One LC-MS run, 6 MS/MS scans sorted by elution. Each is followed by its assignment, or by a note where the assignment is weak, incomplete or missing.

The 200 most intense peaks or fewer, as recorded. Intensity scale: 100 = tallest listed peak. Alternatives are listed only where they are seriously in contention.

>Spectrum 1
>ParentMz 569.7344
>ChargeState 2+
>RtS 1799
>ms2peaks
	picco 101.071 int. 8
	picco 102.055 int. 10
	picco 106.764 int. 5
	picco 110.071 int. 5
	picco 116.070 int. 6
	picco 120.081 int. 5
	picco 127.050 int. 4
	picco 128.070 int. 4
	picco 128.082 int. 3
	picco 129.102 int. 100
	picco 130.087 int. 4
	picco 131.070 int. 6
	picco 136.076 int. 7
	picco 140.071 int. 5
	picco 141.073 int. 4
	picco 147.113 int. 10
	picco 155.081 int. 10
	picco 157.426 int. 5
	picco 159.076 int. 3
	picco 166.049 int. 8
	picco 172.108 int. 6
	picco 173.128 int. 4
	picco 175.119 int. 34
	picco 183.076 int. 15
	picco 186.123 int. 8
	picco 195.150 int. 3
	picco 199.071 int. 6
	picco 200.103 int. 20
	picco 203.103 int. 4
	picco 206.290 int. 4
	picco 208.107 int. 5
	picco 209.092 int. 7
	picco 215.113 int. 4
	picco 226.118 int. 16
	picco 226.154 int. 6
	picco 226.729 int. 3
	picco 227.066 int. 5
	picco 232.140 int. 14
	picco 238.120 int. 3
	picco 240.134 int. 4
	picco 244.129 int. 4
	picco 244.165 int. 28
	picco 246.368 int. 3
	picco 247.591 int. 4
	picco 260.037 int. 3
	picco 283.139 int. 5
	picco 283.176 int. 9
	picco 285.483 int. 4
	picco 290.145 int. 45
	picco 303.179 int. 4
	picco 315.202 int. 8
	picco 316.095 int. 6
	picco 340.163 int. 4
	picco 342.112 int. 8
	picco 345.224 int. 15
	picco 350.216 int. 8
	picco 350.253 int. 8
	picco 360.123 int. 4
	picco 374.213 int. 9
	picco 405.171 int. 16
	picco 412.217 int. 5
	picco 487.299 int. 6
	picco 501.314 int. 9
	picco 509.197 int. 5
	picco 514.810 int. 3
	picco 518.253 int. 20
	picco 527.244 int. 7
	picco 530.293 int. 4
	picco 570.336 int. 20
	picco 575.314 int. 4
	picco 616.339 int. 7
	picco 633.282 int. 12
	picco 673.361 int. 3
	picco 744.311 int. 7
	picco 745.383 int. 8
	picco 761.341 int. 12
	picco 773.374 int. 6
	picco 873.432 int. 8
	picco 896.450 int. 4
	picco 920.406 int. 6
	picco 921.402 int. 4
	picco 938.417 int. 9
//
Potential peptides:
1. ETM[+15.9949]QDLN[+0.9840]DR (0.99)
Ion assignments: 290.145 = y2, 175.119 = y1, 518.253 = y4, 405.171 = y3, 633.282 = y5, 761.341 = y6, 102.055 = a1, 101.071 = immonium Q, 744.311 = y6-NH3, 203.103 = a2, 360.123 = b3-H2O

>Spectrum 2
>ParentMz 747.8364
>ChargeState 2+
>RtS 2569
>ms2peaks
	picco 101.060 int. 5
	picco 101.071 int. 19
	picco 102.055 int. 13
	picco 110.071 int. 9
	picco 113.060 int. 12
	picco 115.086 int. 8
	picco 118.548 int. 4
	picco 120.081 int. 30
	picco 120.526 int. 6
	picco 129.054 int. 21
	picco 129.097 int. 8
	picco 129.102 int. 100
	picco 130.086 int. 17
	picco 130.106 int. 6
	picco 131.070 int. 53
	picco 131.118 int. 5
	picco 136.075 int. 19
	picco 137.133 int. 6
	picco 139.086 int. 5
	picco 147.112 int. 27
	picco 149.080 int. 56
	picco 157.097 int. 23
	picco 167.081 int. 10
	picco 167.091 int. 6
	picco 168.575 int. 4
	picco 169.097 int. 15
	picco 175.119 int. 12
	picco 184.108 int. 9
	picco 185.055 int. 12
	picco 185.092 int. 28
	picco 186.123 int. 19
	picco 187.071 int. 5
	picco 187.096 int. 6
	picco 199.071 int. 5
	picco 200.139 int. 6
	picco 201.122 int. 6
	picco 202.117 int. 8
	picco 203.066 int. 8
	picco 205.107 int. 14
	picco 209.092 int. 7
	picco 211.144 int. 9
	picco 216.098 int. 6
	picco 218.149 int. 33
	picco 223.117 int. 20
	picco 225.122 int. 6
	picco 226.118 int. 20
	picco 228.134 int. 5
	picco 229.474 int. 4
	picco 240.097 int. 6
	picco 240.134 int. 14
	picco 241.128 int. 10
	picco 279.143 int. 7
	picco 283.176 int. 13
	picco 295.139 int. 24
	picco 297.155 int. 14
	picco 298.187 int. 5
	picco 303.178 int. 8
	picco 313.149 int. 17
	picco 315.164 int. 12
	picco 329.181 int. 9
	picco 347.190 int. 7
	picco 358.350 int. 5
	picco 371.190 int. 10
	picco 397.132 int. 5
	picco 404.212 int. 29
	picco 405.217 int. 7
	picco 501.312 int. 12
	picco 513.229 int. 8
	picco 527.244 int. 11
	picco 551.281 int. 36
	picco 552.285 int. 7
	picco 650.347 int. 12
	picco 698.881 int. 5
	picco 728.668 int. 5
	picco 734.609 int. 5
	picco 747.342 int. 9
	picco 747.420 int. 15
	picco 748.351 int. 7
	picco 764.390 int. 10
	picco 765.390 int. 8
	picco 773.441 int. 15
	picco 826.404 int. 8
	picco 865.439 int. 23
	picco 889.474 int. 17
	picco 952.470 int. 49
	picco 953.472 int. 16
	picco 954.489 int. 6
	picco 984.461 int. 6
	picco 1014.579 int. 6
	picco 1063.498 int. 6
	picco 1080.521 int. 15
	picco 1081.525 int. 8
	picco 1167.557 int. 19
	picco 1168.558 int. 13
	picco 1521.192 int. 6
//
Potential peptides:
1. DDPSQSTNVFGEAK (0.75)
2. none of these (0.25)
Ion assignments: 129.102 = y1-H2O, 952.470 = y9, 551.281 = y5, 218.149 = y2, 120.081 = immonium F, 404.212 = y4, 147.112 = y1, 295.139 = int PSQ-H2O, 865.439 = y8, 101.071 = immonium Q, 1167.557 = y11, 313.149 = int PSQ, 130.086 = y1-NH3, 953.472 = y9 isotope, 1080.521 = y10, 297.155 = int TNV-H2O, 1168.558 = y11 isotope, 102.055 = immonium E, 315.164 = int TNV, 650.347 = y6, 764.390 = y7, 329.181 = y3-H2O, 203.066 = a2, 1081.525 = y10 isotope, 765.390 = y7 isotope, 552.285 = y5 isotope, 405.217 = y4 isotope, 347.190 = y3, 1063.498 = y10-NH3, 130.106 = y1-H2O isotope, 201.122 = y2-NH3, 200.139 = y2-H2O, 397.132 = b4-H2O

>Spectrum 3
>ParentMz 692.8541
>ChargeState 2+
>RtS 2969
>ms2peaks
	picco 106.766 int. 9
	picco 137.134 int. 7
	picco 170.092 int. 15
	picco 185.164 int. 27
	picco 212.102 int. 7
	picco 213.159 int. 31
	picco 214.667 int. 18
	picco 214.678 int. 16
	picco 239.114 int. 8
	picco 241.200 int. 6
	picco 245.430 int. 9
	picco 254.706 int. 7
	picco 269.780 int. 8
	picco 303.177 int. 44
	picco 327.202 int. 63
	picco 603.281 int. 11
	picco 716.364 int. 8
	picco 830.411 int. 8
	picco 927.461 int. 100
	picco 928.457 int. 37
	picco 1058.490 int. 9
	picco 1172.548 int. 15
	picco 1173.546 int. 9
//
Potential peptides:
1. VINQ[+0.9840]M[+15.9949]LEFAFR (0.25)
2. VIN[+0.9840]QM[+15.9949]LEFAFR (0.05)
3. none of these (0.70)
Too few site-determining ions to place the modification firmly.
Ion assignments under the best match: 327.202 = b3, 213.159 = b2, 185.164 = a2, 1172.548 = y9, 603.281 = b5, 1173.546 = y9 isotope, 1058.490 = y8, 716.364 = b6

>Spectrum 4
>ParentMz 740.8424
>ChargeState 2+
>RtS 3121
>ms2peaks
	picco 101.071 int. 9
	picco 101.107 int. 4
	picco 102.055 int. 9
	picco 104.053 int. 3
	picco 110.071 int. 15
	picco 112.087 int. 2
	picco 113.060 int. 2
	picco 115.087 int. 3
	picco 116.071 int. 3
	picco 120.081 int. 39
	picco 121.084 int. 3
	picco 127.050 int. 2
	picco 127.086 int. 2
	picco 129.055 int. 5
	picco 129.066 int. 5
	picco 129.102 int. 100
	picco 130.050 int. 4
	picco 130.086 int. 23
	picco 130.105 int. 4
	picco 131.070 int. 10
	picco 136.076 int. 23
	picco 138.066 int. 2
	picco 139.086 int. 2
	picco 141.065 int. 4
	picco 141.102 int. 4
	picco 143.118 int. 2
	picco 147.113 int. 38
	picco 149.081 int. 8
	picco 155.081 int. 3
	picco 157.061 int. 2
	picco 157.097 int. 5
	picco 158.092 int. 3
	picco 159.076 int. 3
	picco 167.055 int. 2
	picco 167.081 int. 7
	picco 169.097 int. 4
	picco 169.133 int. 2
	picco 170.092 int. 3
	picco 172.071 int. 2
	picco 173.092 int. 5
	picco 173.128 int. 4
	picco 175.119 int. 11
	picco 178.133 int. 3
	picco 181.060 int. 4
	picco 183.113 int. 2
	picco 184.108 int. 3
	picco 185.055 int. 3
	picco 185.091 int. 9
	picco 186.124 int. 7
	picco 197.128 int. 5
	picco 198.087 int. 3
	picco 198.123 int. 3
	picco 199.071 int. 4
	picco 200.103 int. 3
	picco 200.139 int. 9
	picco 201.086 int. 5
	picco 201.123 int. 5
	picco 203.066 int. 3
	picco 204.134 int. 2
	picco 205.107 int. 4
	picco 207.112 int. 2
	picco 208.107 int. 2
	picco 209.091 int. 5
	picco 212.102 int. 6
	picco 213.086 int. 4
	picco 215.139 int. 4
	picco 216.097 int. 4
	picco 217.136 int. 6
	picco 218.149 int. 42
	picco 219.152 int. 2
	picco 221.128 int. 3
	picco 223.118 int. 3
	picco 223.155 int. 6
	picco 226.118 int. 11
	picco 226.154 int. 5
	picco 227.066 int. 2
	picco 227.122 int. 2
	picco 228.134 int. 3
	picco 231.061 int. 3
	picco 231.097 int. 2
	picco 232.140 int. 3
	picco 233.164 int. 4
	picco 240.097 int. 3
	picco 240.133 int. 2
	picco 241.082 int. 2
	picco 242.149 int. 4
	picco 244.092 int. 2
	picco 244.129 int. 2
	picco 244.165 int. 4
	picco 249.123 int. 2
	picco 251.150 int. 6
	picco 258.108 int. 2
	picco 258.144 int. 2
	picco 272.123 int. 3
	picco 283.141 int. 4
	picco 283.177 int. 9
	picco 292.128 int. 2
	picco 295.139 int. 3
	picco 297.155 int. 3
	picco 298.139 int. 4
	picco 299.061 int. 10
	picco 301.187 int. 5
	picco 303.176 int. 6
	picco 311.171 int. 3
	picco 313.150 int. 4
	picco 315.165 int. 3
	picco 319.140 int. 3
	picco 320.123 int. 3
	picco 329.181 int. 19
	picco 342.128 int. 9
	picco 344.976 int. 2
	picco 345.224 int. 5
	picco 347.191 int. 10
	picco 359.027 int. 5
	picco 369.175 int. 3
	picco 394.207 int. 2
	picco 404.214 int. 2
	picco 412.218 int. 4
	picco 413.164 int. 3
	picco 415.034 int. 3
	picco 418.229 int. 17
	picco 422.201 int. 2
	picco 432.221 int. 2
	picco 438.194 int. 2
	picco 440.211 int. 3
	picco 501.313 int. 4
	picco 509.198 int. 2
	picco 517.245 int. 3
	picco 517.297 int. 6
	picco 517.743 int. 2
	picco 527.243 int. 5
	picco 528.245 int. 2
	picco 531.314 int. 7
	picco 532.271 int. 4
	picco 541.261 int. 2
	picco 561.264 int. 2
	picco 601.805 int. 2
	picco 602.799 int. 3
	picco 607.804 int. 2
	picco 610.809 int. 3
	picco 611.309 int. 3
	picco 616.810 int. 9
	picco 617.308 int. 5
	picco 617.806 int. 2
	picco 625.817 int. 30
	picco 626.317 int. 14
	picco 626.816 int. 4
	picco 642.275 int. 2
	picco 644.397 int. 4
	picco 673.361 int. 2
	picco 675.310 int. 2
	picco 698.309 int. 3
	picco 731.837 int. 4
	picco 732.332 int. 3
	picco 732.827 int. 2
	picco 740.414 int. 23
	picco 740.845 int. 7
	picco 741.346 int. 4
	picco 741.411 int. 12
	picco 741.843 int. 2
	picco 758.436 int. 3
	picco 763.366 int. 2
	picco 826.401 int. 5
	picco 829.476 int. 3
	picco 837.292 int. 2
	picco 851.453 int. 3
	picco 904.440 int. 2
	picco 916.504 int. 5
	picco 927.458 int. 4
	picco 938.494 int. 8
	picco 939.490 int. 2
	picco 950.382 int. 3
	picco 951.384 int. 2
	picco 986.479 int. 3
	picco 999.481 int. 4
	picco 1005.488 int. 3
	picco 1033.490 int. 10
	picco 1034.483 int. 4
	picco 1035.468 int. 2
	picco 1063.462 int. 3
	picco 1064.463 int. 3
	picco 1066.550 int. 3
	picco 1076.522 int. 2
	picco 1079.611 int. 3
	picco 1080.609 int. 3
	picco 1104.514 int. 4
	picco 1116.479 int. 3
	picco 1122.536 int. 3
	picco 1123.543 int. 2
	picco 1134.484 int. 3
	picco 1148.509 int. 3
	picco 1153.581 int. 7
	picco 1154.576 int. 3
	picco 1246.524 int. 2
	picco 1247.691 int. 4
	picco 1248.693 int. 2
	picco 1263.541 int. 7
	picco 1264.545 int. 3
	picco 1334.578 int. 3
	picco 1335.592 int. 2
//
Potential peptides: unassigned

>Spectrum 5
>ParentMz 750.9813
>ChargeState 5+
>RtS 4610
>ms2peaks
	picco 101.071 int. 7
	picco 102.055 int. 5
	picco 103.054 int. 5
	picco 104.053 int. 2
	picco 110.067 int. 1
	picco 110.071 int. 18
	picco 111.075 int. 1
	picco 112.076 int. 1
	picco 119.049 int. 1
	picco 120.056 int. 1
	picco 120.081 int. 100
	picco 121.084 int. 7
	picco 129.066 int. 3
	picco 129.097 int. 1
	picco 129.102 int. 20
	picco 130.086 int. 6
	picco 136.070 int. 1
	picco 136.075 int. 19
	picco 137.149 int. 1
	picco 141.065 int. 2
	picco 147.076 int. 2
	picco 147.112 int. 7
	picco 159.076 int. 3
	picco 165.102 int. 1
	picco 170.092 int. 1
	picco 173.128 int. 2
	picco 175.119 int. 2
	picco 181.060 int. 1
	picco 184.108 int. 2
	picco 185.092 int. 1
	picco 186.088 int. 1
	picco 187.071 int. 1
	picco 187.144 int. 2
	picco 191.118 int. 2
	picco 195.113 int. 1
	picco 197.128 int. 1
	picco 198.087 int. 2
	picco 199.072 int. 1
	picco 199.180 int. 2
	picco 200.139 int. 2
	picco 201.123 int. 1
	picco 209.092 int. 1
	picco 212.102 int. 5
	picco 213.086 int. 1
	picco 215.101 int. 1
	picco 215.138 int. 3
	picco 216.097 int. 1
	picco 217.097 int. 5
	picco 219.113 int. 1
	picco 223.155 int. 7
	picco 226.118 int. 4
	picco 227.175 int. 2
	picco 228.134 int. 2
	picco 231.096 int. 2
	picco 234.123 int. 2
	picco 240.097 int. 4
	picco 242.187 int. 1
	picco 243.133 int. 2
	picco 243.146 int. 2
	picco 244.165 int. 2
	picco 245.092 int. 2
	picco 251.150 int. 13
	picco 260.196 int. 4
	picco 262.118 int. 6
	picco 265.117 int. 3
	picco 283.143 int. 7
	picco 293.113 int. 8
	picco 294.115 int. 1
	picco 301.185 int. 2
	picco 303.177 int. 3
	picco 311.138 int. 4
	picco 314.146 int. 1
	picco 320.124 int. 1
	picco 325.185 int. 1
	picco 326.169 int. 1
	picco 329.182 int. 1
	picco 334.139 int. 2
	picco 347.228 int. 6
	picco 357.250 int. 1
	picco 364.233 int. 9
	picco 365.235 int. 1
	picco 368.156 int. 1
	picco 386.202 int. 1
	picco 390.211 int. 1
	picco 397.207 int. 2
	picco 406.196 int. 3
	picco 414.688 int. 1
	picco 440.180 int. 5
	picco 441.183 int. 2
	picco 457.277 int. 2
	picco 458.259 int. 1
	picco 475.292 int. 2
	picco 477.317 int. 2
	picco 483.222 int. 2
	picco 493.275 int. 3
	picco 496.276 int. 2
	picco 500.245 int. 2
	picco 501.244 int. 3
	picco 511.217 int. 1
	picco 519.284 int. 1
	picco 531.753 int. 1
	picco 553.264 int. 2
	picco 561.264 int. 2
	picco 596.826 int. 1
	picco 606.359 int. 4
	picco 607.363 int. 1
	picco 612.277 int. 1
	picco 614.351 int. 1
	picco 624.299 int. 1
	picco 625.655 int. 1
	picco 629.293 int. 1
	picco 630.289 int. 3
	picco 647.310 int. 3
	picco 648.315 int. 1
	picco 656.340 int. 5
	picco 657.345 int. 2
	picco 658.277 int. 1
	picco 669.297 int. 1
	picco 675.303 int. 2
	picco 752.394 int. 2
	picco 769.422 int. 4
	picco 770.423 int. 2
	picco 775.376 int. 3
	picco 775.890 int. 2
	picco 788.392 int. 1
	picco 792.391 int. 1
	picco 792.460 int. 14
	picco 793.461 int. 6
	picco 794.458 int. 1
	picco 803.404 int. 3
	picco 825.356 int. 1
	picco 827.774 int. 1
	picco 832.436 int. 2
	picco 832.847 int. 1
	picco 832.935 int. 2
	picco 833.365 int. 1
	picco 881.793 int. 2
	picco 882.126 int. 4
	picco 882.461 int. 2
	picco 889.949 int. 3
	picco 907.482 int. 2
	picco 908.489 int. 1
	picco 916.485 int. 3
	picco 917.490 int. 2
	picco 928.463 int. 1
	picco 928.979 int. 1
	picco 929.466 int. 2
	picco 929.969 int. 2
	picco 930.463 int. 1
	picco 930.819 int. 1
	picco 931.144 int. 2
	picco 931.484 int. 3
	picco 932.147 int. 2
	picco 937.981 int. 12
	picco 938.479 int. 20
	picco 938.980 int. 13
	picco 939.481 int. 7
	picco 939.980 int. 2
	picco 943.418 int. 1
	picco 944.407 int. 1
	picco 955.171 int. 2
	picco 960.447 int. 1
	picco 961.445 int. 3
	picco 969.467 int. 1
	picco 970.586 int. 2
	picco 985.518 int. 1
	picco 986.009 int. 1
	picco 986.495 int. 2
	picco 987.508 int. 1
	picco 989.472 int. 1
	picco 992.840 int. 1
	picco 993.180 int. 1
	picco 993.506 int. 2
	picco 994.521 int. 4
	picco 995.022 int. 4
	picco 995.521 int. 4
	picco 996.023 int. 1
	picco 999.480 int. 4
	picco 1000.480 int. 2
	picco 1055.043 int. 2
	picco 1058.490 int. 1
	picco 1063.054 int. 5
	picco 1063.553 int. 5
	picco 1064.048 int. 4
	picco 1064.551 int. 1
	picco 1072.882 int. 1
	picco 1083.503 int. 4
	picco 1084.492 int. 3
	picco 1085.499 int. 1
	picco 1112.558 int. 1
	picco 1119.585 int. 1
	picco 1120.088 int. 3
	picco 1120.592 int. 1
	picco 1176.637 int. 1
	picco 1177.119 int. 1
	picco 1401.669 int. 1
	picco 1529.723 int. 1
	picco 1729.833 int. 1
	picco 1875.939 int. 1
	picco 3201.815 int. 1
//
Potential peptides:
1. FNKEQQNAFYEILHLPNLTEEQRN[+0.9840]GFIQSLK selected as M+1 (0.80)
2. FNKEQQN[+0.9840]AFYEILHLPNLTEEQRN[+0.9840]GFIQSLK (0.05)
3. none of these (0.15)
Ion assignments under the best match: 120.081 = immonium F, 129.102 = y1-H2O, 938.479 = b15++, 136.075 = immonium Y, 110.071 = immonium H, 792.460 = y7, 938.980 = b15++ isotope, 251.150 = int LH, 937.981 = y16++, 364.233 = int ILH, 293.113 = int YE, 121.084 = immonium F isotope, 101.071 = immonium Q, 147.112 = y1, 223.155 = int LH-CO, 939.481 = b15++ 2nd isotope, 283.143 = int FY-CO, 262.118 = b2, 130.086 = y1-NH3, 347.228 = y3, 793.461 = y7 isotope, 440.180 = int FYE, 102.055 = immonium E, 212.102 = int PN, 1063.054 = y18++, 1063.553 = y18++ isotope, 995.022 = y17++ isotope, 1064.048 = y18++ 2nd isotope, 311.138 = int FY, 260.196 = y2, 995.521 = y17++ 2nd isotope, 882.126 = y22+++ isotope, 994.521 = y17++, 265.117 = int YE-CO, 493.275 = int EILH, 647.310 = b5, 406.196 = int YEI, 630.289 = b5-NH3, 215.138 = int LT, 961.445 = b8 isotope, 501.244 = b4-H2O, 775.376 = b6, 1120.088 = y19++ isotope, 929.466 = b15-H2O++, 228.134 = int NL, 245.092 = b2-NH3, 832.935 = y14++ isotope, 929.969 = b15-H2O++ isotope, 199.180 = int IL-CO, 881.793 = y22+++, 457.277 = y4-H2O, 243.146 = int NK, 198.087 = int QS-H2O, 231.096 = int TE, 234.123 = a2, 939.980 = b15++ 3rd isotope, 907.482 = y8, 500.245 = int NKEQ, 200.139 = int NL-CO, 553.264 = int FYEI, 227.175 = int IL, 173.128 = int SL-CO, 882.461 = y22+++ 2nd isotope, 477.317 = int ILHL, 184.108 = int PN-CO, 475.292 = y4, 775.890 = y13++, 832.436 = y14++, 191.118 = int AF-CO, 243.133 = int EI, 441.183 = int FYE isotope, 187.144 = int LT-CO, 197.128 = int LT-H2O, 960.447 = b8, 294.115 = int YE isotope, 216.097 = int QS, 186.088 = int NA, 511.217 = int AFYE, 996.023 = y17++ 3rd isotope, 794.458 = y7 2nd isotope, 325.185 = int LPN, 1875.939 = b15, 219.113 = int AF, 213.086 = int TE-H2O, 930.819 = y23+++, 201.123 = int SL, 943.418 = b8-NH3, 365.235 = int ILH isotope, 648.315 = b5 isotope, 1064.551 = y18++ 3rd isotope, 1119.585 = y19++, 908.489 = y8 isotope, 458.259 = y4-NH3, 329.182 = int NLT, 386.202 = int KEQ, 928.979 = y16-H2O++, 390.211 = b3, 985.518 = y17-H2O++, 1120.592 = y19++ 2nd isotope, 519.284 = int YEIL, 111.075 = immonium H isotope, 930.463 = b15-H2O++ 2nd isotope, 314.146 = int QNA, 625.655 = y16+++, 320.124 = int N[+0.9840]GF, 242.187 = y2-H2O

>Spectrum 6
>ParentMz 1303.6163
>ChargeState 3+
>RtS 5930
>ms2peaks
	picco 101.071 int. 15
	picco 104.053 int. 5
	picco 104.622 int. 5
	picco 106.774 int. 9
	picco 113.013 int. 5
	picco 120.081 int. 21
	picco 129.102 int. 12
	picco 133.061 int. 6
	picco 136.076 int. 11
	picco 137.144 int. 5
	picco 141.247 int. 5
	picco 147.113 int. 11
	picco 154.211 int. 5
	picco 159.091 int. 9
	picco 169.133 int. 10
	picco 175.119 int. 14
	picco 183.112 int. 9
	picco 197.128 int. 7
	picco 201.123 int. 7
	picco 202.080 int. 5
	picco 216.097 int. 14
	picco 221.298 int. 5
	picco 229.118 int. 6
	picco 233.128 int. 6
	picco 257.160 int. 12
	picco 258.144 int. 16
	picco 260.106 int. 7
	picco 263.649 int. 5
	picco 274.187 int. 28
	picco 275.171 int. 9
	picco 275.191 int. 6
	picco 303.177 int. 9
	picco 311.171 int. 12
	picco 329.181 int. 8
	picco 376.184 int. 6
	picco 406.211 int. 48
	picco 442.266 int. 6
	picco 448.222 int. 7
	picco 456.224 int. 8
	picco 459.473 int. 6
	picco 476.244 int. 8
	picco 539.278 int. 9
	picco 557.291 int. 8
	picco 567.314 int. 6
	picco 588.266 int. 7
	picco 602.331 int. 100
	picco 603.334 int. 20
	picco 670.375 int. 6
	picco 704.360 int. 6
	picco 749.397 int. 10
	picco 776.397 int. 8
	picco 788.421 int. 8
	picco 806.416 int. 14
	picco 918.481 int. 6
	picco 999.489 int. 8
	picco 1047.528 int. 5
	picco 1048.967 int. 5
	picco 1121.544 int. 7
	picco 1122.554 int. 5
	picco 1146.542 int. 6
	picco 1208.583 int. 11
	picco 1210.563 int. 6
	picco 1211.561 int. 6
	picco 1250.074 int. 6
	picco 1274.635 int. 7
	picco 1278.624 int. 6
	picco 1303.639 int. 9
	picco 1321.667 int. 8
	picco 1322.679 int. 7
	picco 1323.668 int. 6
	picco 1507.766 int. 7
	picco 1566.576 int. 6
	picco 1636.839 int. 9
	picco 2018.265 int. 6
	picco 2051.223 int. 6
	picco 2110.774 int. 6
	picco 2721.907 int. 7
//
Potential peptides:
1. ISQIDLFTEPEGLGLLNSYFDDTEEM[+15.9949]QGFPVMQK selected as M+1 (0.85)
2. ISQIDLFTEPEGLGLLN[+0.9840]SYFDDTEEM[+15.9949]QGFPVMQK (0.05)
Deamidation and a 13C precursor both add about 1 Da.
Ion assignments under the best match: 602.331 = y5, 406.211 = y3, 120.081 = immonium F, 603.334 = y5 isotope, 258.144 = y2-NH3, 101.071 = immonium Q, 216.097 = int SQ, 806.416 = y7, 311.171 = b3-H2O, 257.160 = y2-H2O, 129.102 = y1-H2O, 147.113 = y1, 136.076 = immonium Y, 169.133 = int PV-CO, 749.397 = y6, 275.171 = y2, 539.278 = b5-H2O, 183.112 = b2-H2O, 557.291 = b5, 456.224 = int PVMQ, 329.181 = b3, 197.128 = int PV, 201.123 = b2, 260.106 = int MQ, 1210.563 = y10, 1211.561 = y10 isotope, 442.266 = b4, 376.184 = int DLF, 670.375 = b6, 918.481 = b8, 567.314 = int PEGLGL, 229.118 = int ID, 202.080 = int NS, 1047.528 = b9, 104.053 = immonium M

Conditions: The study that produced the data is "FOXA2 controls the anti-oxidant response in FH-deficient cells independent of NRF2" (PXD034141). The sample was taken from Mus musculus. The study examines how loss of fumarate hydratase (Fh1) and fumarate accumulation remodel chromatin and identifies FOXA2 as a regulator of anti-oxidant genes independent of NRF2. FOXA2 interactors were identified by RIME (rapid immunoprecipitation mass spectrometry of endogenous proteins) in Fh1 floxed control and Fh1-deficient mouse cells, with normal IgG pull-downs as controls, in triplicate. Recorded for this sample: strain: Fh1fl/fl cell line; material: cells; genotype: wild type (Fh1 floxed); time: 48 hours culture; extract: RIME immunoprecipitation, on-bead tryptic digest. Digestion: trypsin. Data were collected with HCD fragmentation on Q Exactive HF.